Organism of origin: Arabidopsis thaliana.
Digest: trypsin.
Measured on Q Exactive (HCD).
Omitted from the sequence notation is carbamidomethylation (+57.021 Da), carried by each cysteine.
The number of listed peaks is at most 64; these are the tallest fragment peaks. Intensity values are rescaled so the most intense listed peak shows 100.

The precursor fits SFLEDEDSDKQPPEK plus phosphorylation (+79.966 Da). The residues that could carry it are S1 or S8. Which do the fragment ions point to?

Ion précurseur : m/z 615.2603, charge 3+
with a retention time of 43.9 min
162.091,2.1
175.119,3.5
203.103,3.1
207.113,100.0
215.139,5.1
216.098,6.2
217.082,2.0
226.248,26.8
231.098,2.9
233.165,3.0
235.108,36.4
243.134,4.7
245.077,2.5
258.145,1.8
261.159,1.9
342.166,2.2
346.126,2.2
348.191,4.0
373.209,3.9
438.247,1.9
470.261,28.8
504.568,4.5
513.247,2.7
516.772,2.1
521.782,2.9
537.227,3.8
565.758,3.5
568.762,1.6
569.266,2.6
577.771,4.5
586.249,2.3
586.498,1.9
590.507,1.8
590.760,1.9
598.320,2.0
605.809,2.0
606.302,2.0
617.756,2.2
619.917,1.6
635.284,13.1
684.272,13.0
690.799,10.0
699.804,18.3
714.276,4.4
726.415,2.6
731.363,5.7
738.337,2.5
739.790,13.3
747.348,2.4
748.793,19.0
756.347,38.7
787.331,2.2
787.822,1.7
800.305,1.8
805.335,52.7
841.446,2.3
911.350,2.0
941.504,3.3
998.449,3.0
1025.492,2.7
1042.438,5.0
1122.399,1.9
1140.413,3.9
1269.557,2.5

On the basis of b2 at 235.108, y12(2+) at 748.793 and y13(2+) at 805.335, the site that fits is S8, not S1. site: S8 | peptide: SFLEDEDS[+79.9663]DKQPPEK.

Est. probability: 99%
Matched peaks:
373.209  y3 +PEK
470.261  y4 +P
598.320  y5 +Q
726.415  y6 +K
841.446  y7 +D
684.272  y11(2+)
748.793  y12(2+) +E
805.335  y13(2+) +L
537.227  y13(3+)
586.249  y14(3+) +F
235.108  b2 +SF
348.191  b3 +L
258.145  y2-18
1025.492  y9-98
513.247  y9-98(2+)
577.771  y10-98(2+)
617.756  y10-18(2+)
1269.557  y11-98
635.284  y11-98(2+)
699.804  y12-98(2+)
739.790  y12-18(2+)
756.347  y13-98(2+)
207.113  a2
215.139  LE-28 internal
217.082  ED-28 internal
233.165  FL-28 internal
243.134  LE internal
245.077  ED internal
261.159  FL internal